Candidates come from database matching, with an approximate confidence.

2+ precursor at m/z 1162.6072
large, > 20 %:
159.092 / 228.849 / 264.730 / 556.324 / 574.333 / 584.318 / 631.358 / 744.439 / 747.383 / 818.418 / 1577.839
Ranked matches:
  FSLVHYAGTVDYNILGWLQK: fairly high
Elemental formula: C111H162N26O29
Calculated monoisotopic mass: 2323.2001 Da
Mass error: -0.1 ppm
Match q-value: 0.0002
From protein: Myosin-7 (Myh7, Q91Z83)
Location: 577-596
Organism: Mus musculus
Fragment annotation: 159.092 Imm-W, 556.324 y4-H2O, 574.333 y4, 584.318 b5, 631.358 y5, 744.439 y6, 747.383 b6, 818.418 b7, 1577.839 y14

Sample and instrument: Sample source (organism): Mus musculus. Sample conditions: material: soleus muscle fiber sarcoplasm, laser-microdissected; extract: tryptic digest. The digestion used trypsin. Tandem mass spectra were obtained on Q Exactive.